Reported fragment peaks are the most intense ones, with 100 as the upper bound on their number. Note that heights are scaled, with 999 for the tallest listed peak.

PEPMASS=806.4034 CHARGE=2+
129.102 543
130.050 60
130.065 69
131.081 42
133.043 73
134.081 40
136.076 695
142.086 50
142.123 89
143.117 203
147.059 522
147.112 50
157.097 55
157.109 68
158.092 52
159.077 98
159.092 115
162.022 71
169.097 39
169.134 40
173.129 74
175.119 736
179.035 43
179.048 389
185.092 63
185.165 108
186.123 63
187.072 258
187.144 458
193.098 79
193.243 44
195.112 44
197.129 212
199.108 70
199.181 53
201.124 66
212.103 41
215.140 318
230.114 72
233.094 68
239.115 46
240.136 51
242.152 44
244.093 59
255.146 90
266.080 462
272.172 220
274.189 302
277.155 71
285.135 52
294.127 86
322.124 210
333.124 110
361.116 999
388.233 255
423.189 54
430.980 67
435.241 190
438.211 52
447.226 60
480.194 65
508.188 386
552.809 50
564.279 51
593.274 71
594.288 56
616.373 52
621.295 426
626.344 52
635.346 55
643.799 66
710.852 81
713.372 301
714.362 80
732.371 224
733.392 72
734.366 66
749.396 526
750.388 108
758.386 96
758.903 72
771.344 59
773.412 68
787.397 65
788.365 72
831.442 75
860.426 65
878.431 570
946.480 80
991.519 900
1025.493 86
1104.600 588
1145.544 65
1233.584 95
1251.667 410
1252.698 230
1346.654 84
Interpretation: not identified
Measured neutral mass: 1610.792 Da

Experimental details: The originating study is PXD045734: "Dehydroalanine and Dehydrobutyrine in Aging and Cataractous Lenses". Source organism: Homo sapiens. Experimental condition: material: lens fiber cells; extract: urea-insoluble fraction; lens region: cortex. Enzyme: trypsin. The spectra come from Q Exactive, and fragmentation was by HCD.